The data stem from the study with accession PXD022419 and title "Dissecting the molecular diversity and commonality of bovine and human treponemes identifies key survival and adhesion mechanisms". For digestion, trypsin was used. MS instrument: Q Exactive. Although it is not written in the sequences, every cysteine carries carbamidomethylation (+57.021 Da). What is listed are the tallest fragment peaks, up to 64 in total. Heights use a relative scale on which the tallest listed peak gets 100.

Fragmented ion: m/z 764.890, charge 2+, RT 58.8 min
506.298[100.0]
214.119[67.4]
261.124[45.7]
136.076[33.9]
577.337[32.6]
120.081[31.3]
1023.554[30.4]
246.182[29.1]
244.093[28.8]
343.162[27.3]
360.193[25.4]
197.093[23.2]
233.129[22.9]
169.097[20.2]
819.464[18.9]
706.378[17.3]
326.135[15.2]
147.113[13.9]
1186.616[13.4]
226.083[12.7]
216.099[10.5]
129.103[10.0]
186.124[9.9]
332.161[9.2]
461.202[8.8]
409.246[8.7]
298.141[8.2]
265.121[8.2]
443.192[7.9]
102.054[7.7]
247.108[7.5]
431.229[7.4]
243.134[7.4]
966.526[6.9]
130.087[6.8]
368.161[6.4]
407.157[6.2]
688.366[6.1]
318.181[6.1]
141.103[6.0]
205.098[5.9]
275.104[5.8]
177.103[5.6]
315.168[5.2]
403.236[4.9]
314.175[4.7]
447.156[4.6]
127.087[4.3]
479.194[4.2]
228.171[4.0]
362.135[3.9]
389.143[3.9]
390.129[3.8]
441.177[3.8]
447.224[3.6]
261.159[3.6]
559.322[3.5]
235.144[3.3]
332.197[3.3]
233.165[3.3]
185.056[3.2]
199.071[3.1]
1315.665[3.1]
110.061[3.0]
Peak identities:
y1: 147.113
y2: 246.182
y3: 409.246
y4: 506.298
y5: 577.337
y6: 706.378
y7: 819.464
y8: 966.526
y9: 1023.554
y10: 1186.616
y11: 1315.665
b2: 214.119
b3: 343.162
y1-H2O: 129.103
y1-NH3: 130.087
y2-H2O: 228.171
y6-H2O: 688.366
b2-NH3: 197.093
b3-NH3: 326.135
a2: 186.124
a3: 315.168
int AP-CO: 141.103
int AP: 169.097
int GF-CO: 177.103
int GF: 205.098
int NE-CO: 216.099
int NE-H2O: 226.083
int PY-CO: 233.129
int FL-CO: 233.165
int LE: 243.134
int NE: 244.093
int PY: 261.124
int FL: 261.159
int EAP: 298.141
int GFL: 318.181
int APY: 332.161
int PYV: 360.193
int YGF: 368.161
int NEY: 407.157
int APYV: 431.229
int GFLE: 447.224
int EAPY: 461.202
imm(E): 102.054
imm(F): 120.081
imm(Y): 136.076
Leading candidate: VNEYGFLEAPYVK
Match confidence: very strong
Calculated mass: 1527.7609 Da
Intensity explained: 90%
Cleavages seen: 11 of 12
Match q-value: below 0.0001
Order taken from the database: V1-N2